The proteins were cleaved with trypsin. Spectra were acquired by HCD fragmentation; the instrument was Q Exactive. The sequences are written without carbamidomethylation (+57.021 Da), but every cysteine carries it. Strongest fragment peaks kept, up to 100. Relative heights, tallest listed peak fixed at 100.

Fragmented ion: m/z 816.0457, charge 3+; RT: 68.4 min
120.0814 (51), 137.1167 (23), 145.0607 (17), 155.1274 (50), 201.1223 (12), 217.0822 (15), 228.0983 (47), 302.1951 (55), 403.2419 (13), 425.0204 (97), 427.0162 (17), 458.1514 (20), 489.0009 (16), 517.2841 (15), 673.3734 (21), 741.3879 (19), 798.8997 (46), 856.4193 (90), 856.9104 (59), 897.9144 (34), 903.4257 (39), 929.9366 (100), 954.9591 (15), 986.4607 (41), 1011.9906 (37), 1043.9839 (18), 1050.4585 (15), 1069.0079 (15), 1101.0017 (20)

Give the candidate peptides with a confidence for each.
GSTDNLM(ox)DDIER(+10)AVDDGVNTFK(+8)
Assignment confidence: 99%
Not ruled out: none found

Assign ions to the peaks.
imm. F 120.0814
y(1)-H2O+ 137.1167
b(2)+ 145.0607
y(1)+ 155.1274
int(TD) 217.0822
b(3)-H2O+ 228.0983
y(2)+ 302.1951
y(3)+ 403.2419
b(5)-NH3+ 458.1514
y(4)+ 517.2841
y(6)+ 673.3734
y(13)++ 741.3879
y(14)++ 798.8997
y(15)++ 856.4193
y(8)+ 903.4257
y(16)++ 929.9366
y(17)++ 986.4607
y(19)-CH4SO++ 1069.0079
y(19)++ 1101.0017

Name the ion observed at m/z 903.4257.
The identity of the m/z 903.4257 peak is y(8)+: the last 8 residues (DDGVNTFK), charge 1+.

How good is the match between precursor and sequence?
The error is +2.8 ppm relative to the theoretical m/z of 816.0434.

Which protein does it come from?
T-complex protein 1 subunit theta (CCT8, P50990, Homo sapiens), residues 379 to 400.